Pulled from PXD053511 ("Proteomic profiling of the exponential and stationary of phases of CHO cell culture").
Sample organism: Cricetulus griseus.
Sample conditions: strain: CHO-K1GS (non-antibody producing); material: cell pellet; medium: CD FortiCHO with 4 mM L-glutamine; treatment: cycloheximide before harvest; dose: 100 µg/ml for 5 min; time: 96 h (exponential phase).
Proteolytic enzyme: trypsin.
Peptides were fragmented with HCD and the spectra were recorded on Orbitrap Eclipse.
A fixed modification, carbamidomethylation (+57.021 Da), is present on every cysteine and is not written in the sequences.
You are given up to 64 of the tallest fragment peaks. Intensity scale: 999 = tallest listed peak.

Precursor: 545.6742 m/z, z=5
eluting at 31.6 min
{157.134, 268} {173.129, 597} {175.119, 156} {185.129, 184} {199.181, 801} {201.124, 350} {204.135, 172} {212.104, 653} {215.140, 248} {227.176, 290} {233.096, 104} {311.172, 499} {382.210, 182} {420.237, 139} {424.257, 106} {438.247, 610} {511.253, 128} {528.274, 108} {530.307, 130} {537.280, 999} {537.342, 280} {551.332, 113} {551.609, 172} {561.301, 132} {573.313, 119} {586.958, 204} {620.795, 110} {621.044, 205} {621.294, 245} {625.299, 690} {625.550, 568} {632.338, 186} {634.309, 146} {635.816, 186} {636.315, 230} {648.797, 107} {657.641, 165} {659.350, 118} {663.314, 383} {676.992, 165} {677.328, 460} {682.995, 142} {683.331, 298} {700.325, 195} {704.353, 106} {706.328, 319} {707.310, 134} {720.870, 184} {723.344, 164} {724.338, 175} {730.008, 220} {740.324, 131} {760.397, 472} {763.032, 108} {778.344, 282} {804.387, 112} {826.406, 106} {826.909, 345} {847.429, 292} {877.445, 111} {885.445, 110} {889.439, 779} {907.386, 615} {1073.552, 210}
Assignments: 537.280 y10++ | 199.181 a2 | 625.299 y17+++ | 438.247 y4 | 311.172 internal-PNV | 663.314 y18+++ | 706.328 y19+++ | 227.176 b2 | 537.342 b5 | 636.315 internal-PSSNHI | 730.008 y20+++ | 1073.552 y10 | 586.958 y16+++ | 382.210 internal-PNVA | 204.135 y2 | 723.344 y13++ | 420.237 y4-H2O | 511.253 internal-PNVAE | 551.332 y5 | 528.274 y10-H2O++ | 763.032 b21+++ | 424.257 internal-IPNV | 826.406 b15++
Candidate sequences:
* IIPNVAENDANKNEEPSSNHIPHGK	0.90
Mods: none
Molecular formula: C115H182N36O41
Calculated monoisotopic mass: 2723.3263 Da
Bond coverage: 11 of 24
Precursor neutral mass: 2723.335 Da